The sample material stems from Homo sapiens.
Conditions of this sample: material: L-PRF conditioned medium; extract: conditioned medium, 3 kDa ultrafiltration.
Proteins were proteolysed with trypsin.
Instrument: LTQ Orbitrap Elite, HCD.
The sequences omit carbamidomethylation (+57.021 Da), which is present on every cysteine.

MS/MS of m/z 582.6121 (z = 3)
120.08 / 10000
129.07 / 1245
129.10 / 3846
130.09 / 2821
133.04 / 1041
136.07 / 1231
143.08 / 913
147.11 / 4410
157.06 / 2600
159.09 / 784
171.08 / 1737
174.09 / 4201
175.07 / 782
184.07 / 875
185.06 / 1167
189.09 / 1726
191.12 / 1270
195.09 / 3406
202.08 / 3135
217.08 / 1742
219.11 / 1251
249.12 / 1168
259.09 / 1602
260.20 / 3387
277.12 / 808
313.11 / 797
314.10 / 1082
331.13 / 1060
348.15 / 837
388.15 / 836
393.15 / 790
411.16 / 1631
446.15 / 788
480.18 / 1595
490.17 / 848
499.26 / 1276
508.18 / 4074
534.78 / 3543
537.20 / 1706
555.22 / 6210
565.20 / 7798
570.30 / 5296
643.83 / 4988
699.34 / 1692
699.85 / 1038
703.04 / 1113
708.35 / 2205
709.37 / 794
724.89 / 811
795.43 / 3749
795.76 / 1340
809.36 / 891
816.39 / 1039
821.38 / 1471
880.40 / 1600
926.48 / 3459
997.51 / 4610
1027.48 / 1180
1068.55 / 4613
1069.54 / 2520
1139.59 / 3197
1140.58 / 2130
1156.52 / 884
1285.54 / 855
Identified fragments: 120.08 -> F immonium, 129.10 -> y1-18, 130.09 -> y1-17, 136.07 -> Y immonium, 143.08 -> int. AA, 147.11 -> y1, 174.09 -> a2, 184.07 -> b2-18, 185.06 -> b2-17, 189.09 -> int. SE-28, 191.12 -> int. FA-28, 202.08 -> b2, 217.08 -> int. SE, 219.11 -> int. FA, 249.12 -> int. EF-28, 259.09 -> int. EE, 260.20 -> y2, 277.12 -> int. EF, 313.11 -> b3-18, 314.10 -> b3-17, 331.13 -> b3, 348.15 -> int. EFA, 499.26 -> y8^2, 534.78 -> y9^2, 570.30 -> y10^2, 643.83 -> y11^2, 699.34 -> y12-18^2, 708.35 -> y12^2, 795.43 -> y6, 816.39 -> y14^2, 926.48 -> y7, 997.51 -> y8, 1068.55 -> y9, 1139.59 -> y10
Potential peptides:
  NSEEFAAAMSRYELK	almost certain
Modified residues: none
Monoisotopic mass: 1744.8090 Da
Precursor error: +3.1 ppm
Intensity explained: 62%
Backbone bonds with an ion: 11 of 14
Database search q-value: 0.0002
Protein: Apolipoprotein B-100 (APOB, P04114)
Position in protein: 118-132
Organism: Homo sapiens
Neutral mass: 1744.814 Da